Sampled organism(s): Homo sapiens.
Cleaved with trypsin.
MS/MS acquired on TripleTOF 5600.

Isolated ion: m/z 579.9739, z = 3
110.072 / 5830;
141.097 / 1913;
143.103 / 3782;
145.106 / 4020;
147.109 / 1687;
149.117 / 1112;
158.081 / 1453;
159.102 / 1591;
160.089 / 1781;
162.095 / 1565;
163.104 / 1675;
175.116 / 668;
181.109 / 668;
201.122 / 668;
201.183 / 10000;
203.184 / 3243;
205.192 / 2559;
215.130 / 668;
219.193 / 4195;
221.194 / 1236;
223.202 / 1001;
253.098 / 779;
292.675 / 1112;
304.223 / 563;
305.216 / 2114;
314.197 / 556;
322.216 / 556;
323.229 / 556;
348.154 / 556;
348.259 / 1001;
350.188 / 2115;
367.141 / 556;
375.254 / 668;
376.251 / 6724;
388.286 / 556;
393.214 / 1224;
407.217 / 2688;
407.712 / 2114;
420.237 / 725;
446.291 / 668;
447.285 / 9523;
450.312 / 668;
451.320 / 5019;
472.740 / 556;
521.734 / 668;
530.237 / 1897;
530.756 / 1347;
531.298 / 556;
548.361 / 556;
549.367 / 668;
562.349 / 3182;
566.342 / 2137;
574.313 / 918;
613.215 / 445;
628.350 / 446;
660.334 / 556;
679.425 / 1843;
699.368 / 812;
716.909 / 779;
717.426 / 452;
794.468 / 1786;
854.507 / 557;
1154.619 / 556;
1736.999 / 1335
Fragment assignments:
y_1 +K[iTRAQ8plex] 451.320
y_2 +D 566.342
y_3 +I 679.425
y_4 +D 794.468
b_1 +[iTRAQ8plex]-A 376.251
b_2 +A 447.285
b_3²⁺ +H 292.675
b_4 +D 699.368
b_4²⁺ 350.188
b_5²⁺ +N 407.217
b_6²⁺ +M 472.740
b_7²⁺ +D 530.237
b_7-NH3²⁺ 521.734
a_1 348.259
Imm-H 110.072
Ranking:
  [iTRAQ8plex]-AAHDNMDIDK[iTRAQ8plex] - 99%
Modified residues: an iTRAQ 8-plex tag on the N-terminus and an iTRAQ 8-plex tag on K10
Calculated monoisotopic mass: 1736.8977 Da
Precursor mass error: +1.3 ppm
Matched intensity: 38%
Residues whose order the peaks leave open: none